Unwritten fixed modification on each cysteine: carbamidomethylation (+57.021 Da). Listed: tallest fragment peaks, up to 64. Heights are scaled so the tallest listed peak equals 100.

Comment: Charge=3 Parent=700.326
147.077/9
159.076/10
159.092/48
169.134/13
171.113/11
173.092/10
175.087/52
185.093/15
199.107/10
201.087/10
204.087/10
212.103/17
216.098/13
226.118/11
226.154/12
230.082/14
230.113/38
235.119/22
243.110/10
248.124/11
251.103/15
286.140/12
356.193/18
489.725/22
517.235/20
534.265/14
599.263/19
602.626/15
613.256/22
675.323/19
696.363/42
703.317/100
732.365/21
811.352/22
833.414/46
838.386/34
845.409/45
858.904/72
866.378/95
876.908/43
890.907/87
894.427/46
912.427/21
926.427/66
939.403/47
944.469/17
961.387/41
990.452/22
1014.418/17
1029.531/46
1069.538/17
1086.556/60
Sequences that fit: {"SDRSAWYM[+15.9949]GPVTRQEAQT": "99%"}
Theoretical neutral mass: 2097.9538 Da | Explained intensity: 50% | Bonds covered: 10 of 17 | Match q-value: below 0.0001 | Protein match: Crk-like protein (Crkl, P47941) | Location: 9-26 | Taxon: Mus musculus | Order not fixed by the main ion series: S1-A5, P10-V11, R13-E15
Marked peaks: 159.076 internal-SA, 159.092 immonium W, 173.092 internal-EA-CO, 201.087 internal-EA, 230.113 y2-H2O, 248.124 y2, 517.235 b5, 675.323 a6, 703.317 b6, 732.365 y6, 833.414 y7, 838.386 a7, 866.378 b7, 890.907 b15++, 926.427 b16++, 990.452 b17++, 1029.531 y9, 1069.538 y10-NH3, 1086.556 y10

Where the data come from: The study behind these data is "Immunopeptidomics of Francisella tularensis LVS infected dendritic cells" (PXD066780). Digestion: none; peptides measured without protease treatment. The mass spectrometer used for acquisition was Q Exactive.